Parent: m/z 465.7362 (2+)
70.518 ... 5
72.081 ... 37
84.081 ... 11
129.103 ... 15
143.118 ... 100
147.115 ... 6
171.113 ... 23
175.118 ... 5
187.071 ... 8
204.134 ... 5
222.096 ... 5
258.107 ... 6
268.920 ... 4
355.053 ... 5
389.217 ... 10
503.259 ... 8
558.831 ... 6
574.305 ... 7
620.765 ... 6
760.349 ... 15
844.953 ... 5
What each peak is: 147.115 y1 +K; 389.217 y4 +GNA; 503.259 y5 +N; 574.305 y6 +A; 760.349 y8 +GE; 171.113 b2 +AV; 129.103 y1-H2O; 143.118 a2; 187.071 int GE; 72.081 V immonium; 84.081 K-NH3 immonium
Suggested sequence: AVGEANGNAK (confidence 99%)
Modifications: none; Molecular formula: C37H63N13O15; Monoisotopic mass: 929.4567 Da; Bond coverage: 5 of 9; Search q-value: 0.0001; Source protein: Glutamine--fructose-6-phosphate aminotransferase [isomerizing] (glmS, Q97SQ9); Neutral mass: 929.458 Da; Order not shown by the fragments: A1-V2, G3-E4, G7-A9

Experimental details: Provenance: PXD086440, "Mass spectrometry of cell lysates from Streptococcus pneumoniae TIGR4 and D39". Species in the dataset: Streptococcus pneumoniae TIGR4 and Streptococcus pneumoniae D39. Filtered lysates separated on Superdex 75 SEC; fractions 4-5 concentrated (10 kDa cutoff), run on 12% SDS-PAGE, Coomassie-stained bands excised and trypsin-digested; LC-MS/MS on Q Exactive HF. Sample conditions: strain: TIGR4; genotype: wild type; material: cell lysate; extract: size-exclusion fractions 4-5, >10 kDa, SDS-PAGE band. The peptides result from digestion with trypsin. Acquisition was done on Q Exactive HF.